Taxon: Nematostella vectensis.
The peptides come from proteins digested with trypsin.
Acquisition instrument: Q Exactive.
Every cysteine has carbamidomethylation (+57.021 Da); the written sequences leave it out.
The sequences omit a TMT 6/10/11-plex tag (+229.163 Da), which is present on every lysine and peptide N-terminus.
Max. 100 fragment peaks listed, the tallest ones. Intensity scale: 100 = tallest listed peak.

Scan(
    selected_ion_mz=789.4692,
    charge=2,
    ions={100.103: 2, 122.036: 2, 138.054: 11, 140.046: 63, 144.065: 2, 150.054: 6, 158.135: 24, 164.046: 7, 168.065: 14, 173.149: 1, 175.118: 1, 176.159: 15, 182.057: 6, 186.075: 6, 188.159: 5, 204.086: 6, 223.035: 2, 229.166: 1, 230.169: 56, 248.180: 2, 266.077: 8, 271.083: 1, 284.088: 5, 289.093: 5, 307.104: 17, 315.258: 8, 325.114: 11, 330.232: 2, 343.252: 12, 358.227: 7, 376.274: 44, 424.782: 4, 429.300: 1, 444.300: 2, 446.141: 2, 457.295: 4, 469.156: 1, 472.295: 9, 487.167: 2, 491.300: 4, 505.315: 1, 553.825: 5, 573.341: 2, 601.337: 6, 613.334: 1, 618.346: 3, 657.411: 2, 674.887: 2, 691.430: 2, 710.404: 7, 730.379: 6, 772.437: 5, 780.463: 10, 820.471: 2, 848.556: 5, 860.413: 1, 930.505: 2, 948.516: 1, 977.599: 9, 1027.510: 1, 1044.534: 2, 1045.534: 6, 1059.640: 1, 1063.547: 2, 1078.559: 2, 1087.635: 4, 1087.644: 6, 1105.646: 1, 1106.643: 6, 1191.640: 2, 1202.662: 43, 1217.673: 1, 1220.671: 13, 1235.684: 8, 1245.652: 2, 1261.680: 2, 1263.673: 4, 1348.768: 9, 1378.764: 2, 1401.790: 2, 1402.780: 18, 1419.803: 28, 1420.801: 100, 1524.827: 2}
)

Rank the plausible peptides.
LEEEKDK (confident, 99%)

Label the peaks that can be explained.
376.27 y1
491.30 y2
848.56 y3
977.60 y4
1106.64 y5
553.83 y5^2
1235.68 y6
618.35 y6^2
343.25 b1
472.30 b2
601.34 b3
730.38 b4
1087.64 b5
1202.66 b6
1217.67 y6-H2O
315.26 a1
444.30 a2
573.34 a3
1059.64 a5
780.46 prec-H2O^2
230.17 tag ion

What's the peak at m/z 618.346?
The peak at m/z 618.346 is assigned to y6^2, which represents the last 6 residues (EEEKDK), charge 2+.

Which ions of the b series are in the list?
b1, b2, b3, b4, b5 and b6.